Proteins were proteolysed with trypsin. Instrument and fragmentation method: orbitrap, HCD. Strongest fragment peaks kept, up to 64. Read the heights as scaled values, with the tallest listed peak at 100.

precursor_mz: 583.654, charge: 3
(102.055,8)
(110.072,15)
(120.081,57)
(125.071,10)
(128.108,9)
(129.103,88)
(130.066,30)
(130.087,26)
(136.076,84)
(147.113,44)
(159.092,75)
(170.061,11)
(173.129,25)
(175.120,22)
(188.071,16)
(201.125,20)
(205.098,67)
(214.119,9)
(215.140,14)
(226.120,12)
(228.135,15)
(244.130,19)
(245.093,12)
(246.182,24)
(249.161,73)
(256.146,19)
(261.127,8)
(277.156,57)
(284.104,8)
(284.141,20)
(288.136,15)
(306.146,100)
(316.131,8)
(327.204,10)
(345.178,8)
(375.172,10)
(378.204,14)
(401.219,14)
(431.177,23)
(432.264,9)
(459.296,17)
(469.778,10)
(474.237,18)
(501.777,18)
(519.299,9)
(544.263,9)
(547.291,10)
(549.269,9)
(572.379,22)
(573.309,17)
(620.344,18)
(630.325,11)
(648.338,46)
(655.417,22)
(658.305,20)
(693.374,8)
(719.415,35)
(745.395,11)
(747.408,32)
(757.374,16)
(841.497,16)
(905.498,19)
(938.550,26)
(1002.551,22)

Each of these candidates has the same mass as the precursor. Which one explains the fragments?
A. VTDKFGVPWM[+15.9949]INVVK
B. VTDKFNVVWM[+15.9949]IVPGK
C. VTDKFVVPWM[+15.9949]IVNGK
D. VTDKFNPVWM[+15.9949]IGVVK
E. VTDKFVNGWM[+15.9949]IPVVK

Option: A; peptide: VTDKFGVPWM[+15.9949]INVVK.

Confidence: very high
Ion assignments: imm F (120.081), y1-18 (129.103), y1-17 (130.087), y1 (147.113), imm W (159.092), y3(2+) (173.129), b2 (201.125), y2 (246.182), internal-INV (327.204), internal-TDK (345.178), internal-M[+15.9949]IN (375.172), internal-FGVP (401.219), internal-PWM[+15.9949] (431.177), internal-KFGV (432.264), y4 (459.296), y8-64(2+) (469.778), internal-M[+15.9949]INV (474.237), y8(2+) (501.777), internal-PWM[+15.9949]I (544.263), y5 (572.379), b5-18 (573.309), a6 (620.344), b6-18 (630.325), b6 (648.338), y6-64 (655.417), internal-PWM[+15.9949]IN (658.305), y6 (719.415), b7 (747.408), internal-PWM[+15.9949]INV (757.374), y7-64 (841.497), y7 (905.498), y8-64 (938.550), y8 (1002.551)